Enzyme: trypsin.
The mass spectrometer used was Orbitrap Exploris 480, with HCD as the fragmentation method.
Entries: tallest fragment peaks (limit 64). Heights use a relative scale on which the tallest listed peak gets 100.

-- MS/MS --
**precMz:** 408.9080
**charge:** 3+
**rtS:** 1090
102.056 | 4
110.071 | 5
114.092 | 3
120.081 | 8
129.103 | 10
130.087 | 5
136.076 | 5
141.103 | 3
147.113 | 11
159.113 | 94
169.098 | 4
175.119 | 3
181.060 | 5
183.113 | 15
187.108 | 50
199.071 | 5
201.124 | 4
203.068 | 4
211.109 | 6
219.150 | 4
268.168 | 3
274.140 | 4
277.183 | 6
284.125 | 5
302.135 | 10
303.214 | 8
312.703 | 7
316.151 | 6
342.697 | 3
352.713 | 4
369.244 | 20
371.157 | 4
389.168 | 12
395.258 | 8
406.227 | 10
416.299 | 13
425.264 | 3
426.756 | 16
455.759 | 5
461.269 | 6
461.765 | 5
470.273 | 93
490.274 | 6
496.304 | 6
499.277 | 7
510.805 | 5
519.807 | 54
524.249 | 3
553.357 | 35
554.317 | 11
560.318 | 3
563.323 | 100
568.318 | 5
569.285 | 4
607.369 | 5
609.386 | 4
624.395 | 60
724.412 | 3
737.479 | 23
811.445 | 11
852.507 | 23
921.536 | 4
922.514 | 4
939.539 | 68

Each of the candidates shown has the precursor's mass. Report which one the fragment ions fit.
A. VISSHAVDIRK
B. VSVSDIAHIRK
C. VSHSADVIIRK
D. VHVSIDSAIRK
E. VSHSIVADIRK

B

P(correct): 99%
Peak assignments: {"147.113": "y1", "303.214": "y2", "416.299": "y3", "553.357": "y4", "277.183": "y4 2+", "624.395": "y5", "312.703": "y5 2+", "737.479": "y6", "369.244": "y6 2+", "852.507": "y7", "426.756": "y7 2+", "939.539": "y8", "470.273": "y8 2+", "519.807": "y9 2+", "563.323": "y10 2+", "187.108": "b2", "129.103": "y1-H2O", "130.087": "y1-NH3", "607.369": "y5-NH3", "921.536": "y8-H2O", "461.269": "y8-H2O 2+", "461.765": "y8-NH3 2+", "510.805": "y9-H2O 2+", "554.317": "y10-H2O 2+", "169.098": "b2-H2O", "268.168": "b3-H2O", "159.113": "a2", "203.068": "SD internal", "274.140": "SVS internal", "284.125": "VSD-H2O internal", "302.135": "VSD internal", "316.151": "SDI internal", "389.168": "SVSD internal", "110.071": "immonium H"}